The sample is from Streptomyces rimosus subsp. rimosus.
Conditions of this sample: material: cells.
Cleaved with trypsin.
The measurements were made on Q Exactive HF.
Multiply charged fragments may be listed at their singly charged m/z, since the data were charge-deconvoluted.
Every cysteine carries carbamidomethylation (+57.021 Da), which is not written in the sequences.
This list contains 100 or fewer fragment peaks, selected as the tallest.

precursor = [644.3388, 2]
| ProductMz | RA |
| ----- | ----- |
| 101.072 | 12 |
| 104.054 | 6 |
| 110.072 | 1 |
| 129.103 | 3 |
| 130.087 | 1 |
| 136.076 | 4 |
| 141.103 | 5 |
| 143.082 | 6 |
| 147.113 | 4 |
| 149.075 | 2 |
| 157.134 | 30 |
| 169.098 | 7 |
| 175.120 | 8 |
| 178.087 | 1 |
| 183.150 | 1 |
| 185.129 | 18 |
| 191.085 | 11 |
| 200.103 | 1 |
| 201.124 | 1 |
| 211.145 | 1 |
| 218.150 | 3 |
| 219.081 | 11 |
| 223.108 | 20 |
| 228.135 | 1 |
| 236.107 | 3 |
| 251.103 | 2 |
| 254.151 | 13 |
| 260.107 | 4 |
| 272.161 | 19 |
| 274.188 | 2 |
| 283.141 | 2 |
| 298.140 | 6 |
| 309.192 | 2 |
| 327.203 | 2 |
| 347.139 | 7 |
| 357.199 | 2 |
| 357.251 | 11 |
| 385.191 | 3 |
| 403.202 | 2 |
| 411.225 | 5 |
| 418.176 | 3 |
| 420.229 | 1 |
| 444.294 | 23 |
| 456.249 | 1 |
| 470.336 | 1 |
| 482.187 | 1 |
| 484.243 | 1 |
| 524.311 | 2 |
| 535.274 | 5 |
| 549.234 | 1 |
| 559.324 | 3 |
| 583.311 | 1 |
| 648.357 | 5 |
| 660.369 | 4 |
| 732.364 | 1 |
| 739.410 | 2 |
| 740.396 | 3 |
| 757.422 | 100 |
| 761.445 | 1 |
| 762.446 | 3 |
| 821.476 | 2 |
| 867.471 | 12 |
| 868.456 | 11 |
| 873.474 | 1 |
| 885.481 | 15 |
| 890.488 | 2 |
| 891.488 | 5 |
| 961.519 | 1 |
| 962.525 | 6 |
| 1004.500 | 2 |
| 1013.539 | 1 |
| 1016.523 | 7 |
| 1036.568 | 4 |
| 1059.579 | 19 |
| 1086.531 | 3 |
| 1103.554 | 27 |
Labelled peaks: 175.120 is y1+ +R | 274.188 is y2+ +V | 444.294 is y4+ +GL | 559.324 is y5+ +D | 660.369 is y6+ +T | 757.422 is y7+ +P | 885.481 is y8+ +Q | 1016.523 is y9+ +M | 1103.554 is y10+ +S | 185.129 is b2+ +AI | 272.161 is b3+ +S | 403.202 is b4+ +M | 739.410 is y7-H2O+ | 740.396 is y7-NH3+ | 867.471 is y8-H2O+ | 868.456 is y8-NH3+ | 1086.531 is y10-NH3+ | 254.151 is b3-H2O+ | 385.191 is b4-H2O+ | 157.134 is a2+ | 191.085 is internal SM-CO | 201.124 is internal IS | 219.081 is internal SM | 260.107 is internal MQ | 347.139 is internal SMQ | 484.243 is internal PTDGL | 583.311 is internal PTDGLV | 101.072 is imm. Q | 104.054 is imm. M
Best match: AISMQPTDGLVR
Chance of being right: 99%
Modified residues: none
Elemental formula: C54H94N16O18S
Precursor error: -1.7 ppm
Intensity explained: 68%
Cleavages seen: 9 of 11
Protein match: ATP synthase subunit beta (atpD, A0ABY3YZ45)
Location: 69-80
Protein's organism: Streptomyces rimosus
Stretches of unproven order: A1-I2, G9-L10